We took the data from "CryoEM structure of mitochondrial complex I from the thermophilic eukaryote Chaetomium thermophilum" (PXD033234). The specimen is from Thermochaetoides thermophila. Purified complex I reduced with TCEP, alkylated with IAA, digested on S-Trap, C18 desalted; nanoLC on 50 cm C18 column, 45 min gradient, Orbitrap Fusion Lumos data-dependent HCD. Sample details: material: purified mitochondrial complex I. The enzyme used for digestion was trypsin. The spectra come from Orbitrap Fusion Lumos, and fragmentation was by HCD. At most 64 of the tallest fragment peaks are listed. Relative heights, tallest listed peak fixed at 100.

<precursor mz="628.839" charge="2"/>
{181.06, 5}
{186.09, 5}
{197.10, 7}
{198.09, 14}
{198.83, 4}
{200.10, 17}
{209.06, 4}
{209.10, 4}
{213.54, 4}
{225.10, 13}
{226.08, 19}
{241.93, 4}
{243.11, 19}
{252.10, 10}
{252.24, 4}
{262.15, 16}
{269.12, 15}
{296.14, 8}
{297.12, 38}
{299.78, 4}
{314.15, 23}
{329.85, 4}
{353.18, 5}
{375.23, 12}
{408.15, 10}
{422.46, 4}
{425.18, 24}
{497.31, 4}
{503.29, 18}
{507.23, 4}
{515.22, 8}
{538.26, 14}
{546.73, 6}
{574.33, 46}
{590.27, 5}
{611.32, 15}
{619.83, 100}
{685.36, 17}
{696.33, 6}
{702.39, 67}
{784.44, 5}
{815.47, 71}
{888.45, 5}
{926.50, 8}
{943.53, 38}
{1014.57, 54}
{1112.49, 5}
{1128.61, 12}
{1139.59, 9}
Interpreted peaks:
262.15	y2 +SR
375.23	y3 +I
503.29	y4 +Q
574.33	y5 +A
702.39	y6 +Q
815.47	y7 +L
943.53	y8 +Q
1014.57	y9 +A
1128.61	y10 +N
243.11	b2 +QN
314.15	b3 +A
685.36	y6-NH3
926.50	y8-NH3
225.10	b2-H2O
226.08	b2-NH3
296.14	b3-H2O
297.12	b3-NH3
425.18	b4-NH3
538.26	b5-NH3
619.83	precursor-H2O²⁺
186.09	internal-NA
200.10	internal-AQ
Possible sequences:
  QNAQLQAQISR: confident, 99%
Calculated mass: 1255.6633 Da
Matched intensity: 79%
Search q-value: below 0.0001
Protein match: M protein repeat protein (CTHT_0066770, G0SGL6)
Position in protein: 227-237
Organism: Chaetomium thermophilum
Precursor neutral mass: 1255.663 Da